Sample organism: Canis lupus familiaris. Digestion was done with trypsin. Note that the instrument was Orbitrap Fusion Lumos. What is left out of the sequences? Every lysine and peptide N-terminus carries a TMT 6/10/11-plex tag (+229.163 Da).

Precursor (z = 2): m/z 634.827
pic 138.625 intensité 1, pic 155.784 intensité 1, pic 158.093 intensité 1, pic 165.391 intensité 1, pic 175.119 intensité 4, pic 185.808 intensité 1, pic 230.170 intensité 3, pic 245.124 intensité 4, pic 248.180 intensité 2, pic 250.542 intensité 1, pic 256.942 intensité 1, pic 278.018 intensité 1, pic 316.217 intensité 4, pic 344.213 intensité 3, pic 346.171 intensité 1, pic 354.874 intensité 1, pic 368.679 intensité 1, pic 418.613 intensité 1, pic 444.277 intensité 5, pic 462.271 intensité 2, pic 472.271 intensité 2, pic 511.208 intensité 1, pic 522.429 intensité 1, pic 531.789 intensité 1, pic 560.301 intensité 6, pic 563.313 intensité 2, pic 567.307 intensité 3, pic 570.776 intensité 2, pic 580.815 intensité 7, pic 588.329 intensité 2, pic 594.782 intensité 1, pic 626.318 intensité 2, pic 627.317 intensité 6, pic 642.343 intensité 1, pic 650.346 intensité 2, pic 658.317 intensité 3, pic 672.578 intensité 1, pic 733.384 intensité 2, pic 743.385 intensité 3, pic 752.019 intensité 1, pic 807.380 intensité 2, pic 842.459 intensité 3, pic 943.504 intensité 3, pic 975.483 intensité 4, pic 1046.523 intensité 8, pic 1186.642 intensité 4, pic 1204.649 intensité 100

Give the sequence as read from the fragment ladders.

Charge 2+ and m/z 634.827 put the neutral mass of the precursor at 1267.639 Da.

y series | from C-terminus | start H2O + H+ (19.018):
y1 175.119: +156.101 = R
y 462.271: +287.152 = a gap that fits M + R (order open)
y 563.313: +101.042 = T
y 650.346: +87.033 = S
Last y ion to MH+: 618.30 = an open gap

The b series goes from the N-terminus, and its starting value is a proton (1.007):
b1 344.213: +343.206 = N with the terminal +229.16
b2 472.271: +128.058 = Q
b 807.380: +335.109 = an open gap

The complement of y 650.346 lies 147.04 from b 472.271: M(+15.99)

These steps get as far as NQM[Oxidation]ST[287.152]R, leaving the gaps open.

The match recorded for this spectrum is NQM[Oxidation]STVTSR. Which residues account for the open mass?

VTS weighs 287.148, for the gap of 287.152.
The peptide's calculated mass is 1267.639 Da.

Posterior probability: 0.99
Peak identities: y1-NH3 158.09, y1 175.12, cleaved tag 230.17, y2-NH3 245.12, a1 316.22, b1 344.21, y3-NH3 346.17, a2 444.28, y4 462.27, b2 472.27, y5 563.31, precursor-NH3++ 626.32, b4-CH4SO 642.34, y6 650.35, y7-CH4SO 733.38, b5-CH4SO 743.39, b5 807.38, b6-CH4SO 842.46, b7-CH4SO 943.50